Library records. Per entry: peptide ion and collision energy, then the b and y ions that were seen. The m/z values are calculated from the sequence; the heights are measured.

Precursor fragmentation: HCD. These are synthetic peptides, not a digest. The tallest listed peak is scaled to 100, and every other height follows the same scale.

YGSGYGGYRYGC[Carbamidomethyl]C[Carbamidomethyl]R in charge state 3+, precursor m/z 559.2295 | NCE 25
756.809 -- 100 "y13^2"
728.298 -- 81 "y12^2"
574.740 -- 36 "y9^2"
684.782 -- 35 "y11^2"
221.092 -- 24 "b2"
656.271 -- 17 "y10^2"
308.124 -- 5 "b3"
546.229 -- 5 "y8^2"
365.146 -- 2 "b4"
528.209 -- 1 "b5"
517.718 -- 1 "y7^2"
175.119 -- 1 "y1"
715.265 -- 1 "y5"
552.202 -- 1 "y4"
436.187 -- 1 "y6^2"
495.180 -- 1 "y3"

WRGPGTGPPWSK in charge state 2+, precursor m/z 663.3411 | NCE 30
234.145 -- 100 "y2"
712.353 -- 91 "b7"
1092.537 -- 75 "b10"
983.495 -- 48 "y10"
147.113 -- 45 "y1"
453.733 -- 45 "b9^2"
614.330 -- 43 "y5"
405.206 -- 41 "b8^2"
1179.569 -- 39 "b11"
655.331 -- 38 "b6"
343.188 -- 34 "b2"
809.405 -- 29 "b8"
517.277 -- 29 "y4"
590.288 -- 29 "b11^2"
671.351 -- 26 "y6"
546.772 -- 23 "b10^2"
570.301 -- 15 "y11^2"
926.473 -- 12 "y9"
356.680 -- 9 "b7^2"
400.209 -- 8 "b3"
420.224 -- 5 "y3"
772.399 -- 4 "y7"
554.283 -- 4 "b5"
906.458 -- 3 "b9"
829.420 -- 3 "y8"

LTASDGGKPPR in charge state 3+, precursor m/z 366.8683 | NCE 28
442.733 -- 100 "y9^2"
493.257 -- 84 "y10^2"
369.224 -- 56 "y3"
407.214 -- 53 "y8^2"
813.421 -- 28 "y8"
306.185 -- 27 "y6^2"
363.698 -- 19 "y7^2"
611.362 -- 18 "y6"
726.389 -- 14 "y7"
215.139 -- 14 "b2"

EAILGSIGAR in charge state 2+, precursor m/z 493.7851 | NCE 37
560.315 -- 100 "y6"
673.399 -- 67 "y7"
201.087 -- 35 "b2"
175.119 -- 15 "y1"
503.294 -- 13 "y5"
786.483 -- 12 "y8"
314.171 -- 9 "b3"
303.178 -- 9 "y3"
416.262 -- 7 "y4"
857.520 -- 1 "y9"
246.156 -- 1 "y2"
337.203 -- 1 "y7^2"

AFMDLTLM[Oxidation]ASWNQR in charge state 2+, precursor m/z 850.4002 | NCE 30
761.369 -- 100 "y6"
690.332 -- 67 "y5"
1021.488 -- 64 "y8"
1122.536 -- 63 "y9"
219.113 -- 54 "b2"
908.404 -- 53 "y7"
603.300 -- 41 "y4"
417.220 -- 22 "y3"
175.119 -- 21 "y1"
303.178 -- 20 "y2"
465.180 -- 19 "b4"
1350.647 -- 18 "y11"